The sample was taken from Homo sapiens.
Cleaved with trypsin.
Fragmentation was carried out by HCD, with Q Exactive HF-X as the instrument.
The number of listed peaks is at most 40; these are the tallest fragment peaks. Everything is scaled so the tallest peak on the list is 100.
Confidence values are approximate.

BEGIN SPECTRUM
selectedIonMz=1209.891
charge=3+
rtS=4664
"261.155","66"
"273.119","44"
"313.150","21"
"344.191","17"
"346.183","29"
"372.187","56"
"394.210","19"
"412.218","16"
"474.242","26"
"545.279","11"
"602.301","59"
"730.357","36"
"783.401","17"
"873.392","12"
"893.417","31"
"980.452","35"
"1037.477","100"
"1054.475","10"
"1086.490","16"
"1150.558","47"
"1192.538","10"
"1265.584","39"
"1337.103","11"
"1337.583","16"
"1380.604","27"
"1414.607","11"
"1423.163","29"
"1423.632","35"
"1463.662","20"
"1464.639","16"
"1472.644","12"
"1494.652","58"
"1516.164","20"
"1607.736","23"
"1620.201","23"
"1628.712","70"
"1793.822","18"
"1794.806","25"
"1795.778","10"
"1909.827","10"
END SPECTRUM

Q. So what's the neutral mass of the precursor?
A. 3626.651 Da, calculated as (m/z − 1.00728) × 3.

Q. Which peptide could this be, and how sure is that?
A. VSGQPQSVTASSDKAFEDWLNDDLGSYQGAQGNR, 99%

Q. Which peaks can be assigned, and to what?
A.
273.119 → SGQ internal
313.150 → PQS internal
344.191 → a4
346.183 → y3
372.187 → b4
412.218 → PQSV internal
474.242 → y4
545.279 → y5
602.301 → y6
730.357 → y7
783.401 → b8
893.417 → y8
980.452 → y9
1037.477 → y10
1150.558 → y11
1192.538 → y21++
1265.584 → y12
1337.103 → y24++
1380.604 → y13
1414.607 → y26-NH3++
1463.662 → y27-H2O++
1472.644 → y27++
1494.652 → y14
1516.164 → y28++
1607.736 → y15
1620.201 → y30-NH3++
1628.712 → y30++
1793.822 → y16

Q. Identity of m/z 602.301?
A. The ion y6 accounts for m/z 602.301: the last 6 residues (GAQGNR), charge 1+.